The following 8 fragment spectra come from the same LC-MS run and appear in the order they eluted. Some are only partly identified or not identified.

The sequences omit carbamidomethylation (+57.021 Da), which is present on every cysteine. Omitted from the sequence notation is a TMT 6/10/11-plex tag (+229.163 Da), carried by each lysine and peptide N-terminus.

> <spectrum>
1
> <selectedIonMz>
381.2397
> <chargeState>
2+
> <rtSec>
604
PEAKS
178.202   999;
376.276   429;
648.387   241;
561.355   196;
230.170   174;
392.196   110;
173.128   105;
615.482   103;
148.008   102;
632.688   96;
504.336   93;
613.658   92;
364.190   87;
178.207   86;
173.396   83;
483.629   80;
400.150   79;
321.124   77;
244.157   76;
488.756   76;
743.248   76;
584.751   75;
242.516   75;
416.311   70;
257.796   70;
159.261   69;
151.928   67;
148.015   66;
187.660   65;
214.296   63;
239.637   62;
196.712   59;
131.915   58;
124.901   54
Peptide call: no confident match
Precursor neutral mass: 760.465 Da

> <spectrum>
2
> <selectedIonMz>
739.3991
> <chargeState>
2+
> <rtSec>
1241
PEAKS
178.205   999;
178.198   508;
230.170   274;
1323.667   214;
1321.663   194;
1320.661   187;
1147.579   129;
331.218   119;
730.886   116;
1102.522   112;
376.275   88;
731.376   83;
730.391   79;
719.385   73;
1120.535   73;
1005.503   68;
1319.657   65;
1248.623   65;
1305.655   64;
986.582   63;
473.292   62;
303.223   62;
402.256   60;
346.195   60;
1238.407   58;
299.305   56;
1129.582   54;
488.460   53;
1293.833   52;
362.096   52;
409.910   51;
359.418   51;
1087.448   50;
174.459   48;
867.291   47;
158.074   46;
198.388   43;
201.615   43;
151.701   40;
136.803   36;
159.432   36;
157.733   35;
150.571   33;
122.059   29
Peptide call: TAAEENQEK
Confidence: weak
Precursor neutral mass: 1476.784 Da
Peak assignments: 230.170 -> cleaved tag, 303.223 -> a1, 331.218 -> b1, 376.275 -> y1, 402.256 -> b2, 473.292 -> b3, 730.391 -> parent-H2O^2, 730.886 -> parent-NH3^2, 731.376 -> b5, 1005.503 -> y6, 1102.522 -> b8, 1147.579 -> y8

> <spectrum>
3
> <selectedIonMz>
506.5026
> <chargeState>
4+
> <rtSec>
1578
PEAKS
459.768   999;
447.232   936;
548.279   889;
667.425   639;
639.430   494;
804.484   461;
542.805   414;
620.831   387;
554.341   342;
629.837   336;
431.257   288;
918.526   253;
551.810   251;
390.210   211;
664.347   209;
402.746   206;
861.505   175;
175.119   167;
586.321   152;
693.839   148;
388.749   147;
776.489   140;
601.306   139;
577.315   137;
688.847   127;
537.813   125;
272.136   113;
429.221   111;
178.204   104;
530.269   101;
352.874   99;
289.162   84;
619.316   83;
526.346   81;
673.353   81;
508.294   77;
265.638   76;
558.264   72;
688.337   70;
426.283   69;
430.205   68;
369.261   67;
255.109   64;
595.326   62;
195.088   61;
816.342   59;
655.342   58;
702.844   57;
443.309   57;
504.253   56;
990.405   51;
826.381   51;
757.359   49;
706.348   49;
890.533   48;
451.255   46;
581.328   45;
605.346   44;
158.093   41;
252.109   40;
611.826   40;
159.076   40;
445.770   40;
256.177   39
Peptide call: not identified
Precursor neutral mass: 2021.981 Da

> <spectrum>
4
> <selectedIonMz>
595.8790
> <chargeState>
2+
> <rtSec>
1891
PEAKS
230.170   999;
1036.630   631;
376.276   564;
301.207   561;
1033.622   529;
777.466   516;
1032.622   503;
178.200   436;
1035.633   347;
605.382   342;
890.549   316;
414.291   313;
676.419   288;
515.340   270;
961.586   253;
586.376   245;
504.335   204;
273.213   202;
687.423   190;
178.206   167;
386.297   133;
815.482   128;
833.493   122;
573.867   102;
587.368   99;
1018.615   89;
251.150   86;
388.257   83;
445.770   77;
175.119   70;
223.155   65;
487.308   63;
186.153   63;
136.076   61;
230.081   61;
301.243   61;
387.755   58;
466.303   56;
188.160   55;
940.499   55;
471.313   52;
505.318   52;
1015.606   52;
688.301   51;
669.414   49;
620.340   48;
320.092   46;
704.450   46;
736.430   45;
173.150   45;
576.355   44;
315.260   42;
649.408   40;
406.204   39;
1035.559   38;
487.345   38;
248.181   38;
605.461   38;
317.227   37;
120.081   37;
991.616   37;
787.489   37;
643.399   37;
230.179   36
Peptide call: ALQTATK
Confidence: weak
Precursor neutral mass: 1189.743 Da
Peak assignments: 230.170 -> cleaved tag, 273.213 -> a1, 301.207 -> b1, 376.276 -> y1, 386.297 -> a2, 414.291 -> b2, 587.368 -> parent-NH3^2, 643.399 -> b4, 649.408 -> y4, 777.466 -> y5, 787.489 -> a6, 815.482 -> b6, 890.549 -> y6

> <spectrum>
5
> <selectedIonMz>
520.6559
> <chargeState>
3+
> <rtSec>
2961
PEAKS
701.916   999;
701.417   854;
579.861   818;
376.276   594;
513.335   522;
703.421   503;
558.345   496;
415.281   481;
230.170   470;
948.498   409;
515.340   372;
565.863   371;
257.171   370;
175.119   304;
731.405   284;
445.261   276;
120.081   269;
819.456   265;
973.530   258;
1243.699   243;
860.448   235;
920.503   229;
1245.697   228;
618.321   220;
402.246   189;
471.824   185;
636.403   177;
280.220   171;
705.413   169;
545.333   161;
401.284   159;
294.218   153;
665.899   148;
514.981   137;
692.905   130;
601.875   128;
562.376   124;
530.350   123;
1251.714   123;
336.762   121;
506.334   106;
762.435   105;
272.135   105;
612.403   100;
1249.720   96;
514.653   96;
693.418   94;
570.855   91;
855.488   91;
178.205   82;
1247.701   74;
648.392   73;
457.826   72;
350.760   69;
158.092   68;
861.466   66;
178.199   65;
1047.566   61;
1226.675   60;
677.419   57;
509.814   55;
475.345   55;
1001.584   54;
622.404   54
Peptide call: KLTLDINER
Confidence: moderate
Precursor neutral mass: 1558.946 Da
Peak assignments: 158.092 -> y1-NH3, 175.119 -> y1, 230.170 -> cleaved tag, 294.218 -> b1^2, 350.760 -> b2^2, 401.284 -> b3^2, 457.826 -> b4^2, 506.334 -> b5-H2O^2, 514.653 -> parent-H2O^3, 514.981 -> parent-NH3^3, 515.340 -> b5^2, 693.418 -> b8^2, 860.448 -> y7, 973.530 -> y8

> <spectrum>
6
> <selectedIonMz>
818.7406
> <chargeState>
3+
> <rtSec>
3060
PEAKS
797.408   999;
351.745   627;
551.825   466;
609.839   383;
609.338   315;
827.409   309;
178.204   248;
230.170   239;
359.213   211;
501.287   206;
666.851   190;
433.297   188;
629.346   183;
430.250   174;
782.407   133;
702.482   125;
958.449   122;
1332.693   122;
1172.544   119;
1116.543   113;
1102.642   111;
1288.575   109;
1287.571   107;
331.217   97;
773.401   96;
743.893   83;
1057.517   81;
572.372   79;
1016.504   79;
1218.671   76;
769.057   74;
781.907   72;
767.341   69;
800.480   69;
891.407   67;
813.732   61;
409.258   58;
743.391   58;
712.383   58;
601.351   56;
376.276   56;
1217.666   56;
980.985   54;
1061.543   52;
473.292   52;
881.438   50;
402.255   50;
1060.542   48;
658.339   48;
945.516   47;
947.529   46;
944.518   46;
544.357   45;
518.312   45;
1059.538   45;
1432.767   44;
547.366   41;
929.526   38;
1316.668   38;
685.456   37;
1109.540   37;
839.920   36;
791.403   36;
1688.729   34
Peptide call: no confident match
Precursor neutral mass: 2453.200 Da

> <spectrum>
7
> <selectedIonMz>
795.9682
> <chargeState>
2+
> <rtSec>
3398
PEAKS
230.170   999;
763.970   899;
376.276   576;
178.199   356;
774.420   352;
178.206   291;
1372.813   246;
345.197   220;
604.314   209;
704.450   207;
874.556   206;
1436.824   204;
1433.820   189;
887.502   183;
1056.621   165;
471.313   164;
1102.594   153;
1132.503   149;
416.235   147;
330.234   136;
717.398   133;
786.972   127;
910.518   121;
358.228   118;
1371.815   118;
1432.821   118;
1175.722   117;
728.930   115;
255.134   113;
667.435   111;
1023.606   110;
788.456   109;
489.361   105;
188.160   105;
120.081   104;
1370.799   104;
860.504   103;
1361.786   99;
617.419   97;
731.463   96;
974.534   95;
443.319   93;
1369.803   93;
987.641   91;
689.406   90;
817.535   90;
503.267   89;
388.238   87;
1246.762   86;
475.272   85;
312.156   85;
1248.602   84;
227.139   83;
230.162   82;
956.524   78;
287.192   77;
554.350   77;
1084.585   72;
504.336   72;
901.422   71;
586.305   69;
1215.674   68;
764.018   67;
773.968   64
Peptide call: GALM(+15.99)LENLQK
Confidence: strong
Elemental formula: C64[13C]8H125N15[15N]2O20S; Calculated mass: 1589.9217 Da; Precursor neutral mass: 1589.922 Da; Stretches of unproven order: M4-L5
Peak assignments: 230.170 -> cleaved tag, 287.192 -> b1, 330.234 -> a2, 358.228 -> b2, 376.276 -> y1, 443.319 -> a3, 471.313 -> b3, 504.336 -> y2, 554.350 -> b4-CH4SO, 617.419 -> y3, 667.435 -> b5-CH4SO, 731.463 -> y4, 763.970 -> parent-CH4SO^2, 860.504 -> y5, 910.518 -> b7-CH4SO, 1023.606 -> b8-CH4SO, 1056.621 -> y7-CH4SO

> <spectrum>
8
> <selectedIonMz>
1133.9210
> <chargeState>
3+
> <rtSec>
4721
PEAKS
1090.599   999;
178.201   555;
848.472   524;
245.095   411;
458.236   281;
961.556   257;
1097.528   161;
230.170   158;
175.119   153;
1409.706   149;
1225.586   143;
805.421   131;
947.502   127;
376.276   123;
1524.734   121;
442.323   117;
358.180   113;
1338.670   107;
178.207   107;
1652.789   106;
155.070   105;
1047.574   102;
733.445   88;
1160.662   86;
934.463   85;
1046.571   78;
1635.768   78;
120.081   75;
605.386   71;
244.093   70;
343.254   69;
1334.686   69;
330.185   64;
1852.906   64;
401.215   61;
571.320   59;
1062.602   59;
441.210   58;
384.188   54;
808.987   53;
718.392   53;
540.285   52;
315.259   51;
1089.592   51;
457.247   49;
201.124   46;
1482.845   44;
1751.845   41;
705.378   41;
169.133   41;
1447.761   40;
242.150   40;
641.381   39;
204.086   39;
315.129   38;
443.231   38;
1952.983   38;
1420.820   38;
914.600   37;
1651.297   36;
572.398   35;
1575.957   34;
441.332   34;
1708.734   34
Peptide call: unknown
Precursor neutral mass: 3398.741 Da
Several fragments fit a peptide of similar m/z: IVYQDIEPM(+15.99)IVTVQDALQYESFIGPER (3+, m/z 1133.58): 175.119 -> y1, 401.215 -> y3, 442.323 -> b2, 458.236 -> y4, 571.320 -> y5, 605.386 -> b3, 718.392 -> y6, 733.445 -> b4, 805.421 -> y7, 848.472 -> b5, 934.463 -> y8, 961.556 -> b6, 1090.599 -> b7, 1097.528 -> y9, 1225.586 -> y10, 1334.686 -> b9, 1338.670 -> y11, 1409.706 -> y12, 1447.761 -> b10, 1524.734 -> y13, 1652.789 -> y14, 1852.906 -> y16

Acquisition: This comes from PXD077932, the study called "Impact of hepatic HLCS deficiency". Sample from Mus musculus. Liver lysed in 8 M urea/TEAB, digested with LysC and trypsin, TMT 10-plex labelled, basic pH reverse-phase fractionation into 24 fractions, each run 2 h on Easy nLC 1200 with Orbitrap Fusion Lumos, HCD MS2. Conditions of this sample: run type: fraction series; material: liver; genotype: Hlcs floxed; time: 24 h fasted; tmt mix: eGFP-injected control and iCre-injected Hlcs liver knockout; fraction: 8. Cleavage enzyme: trypsin. Precursors were fragmented using HCD; instrument: Orbitrap Fusion Lumos.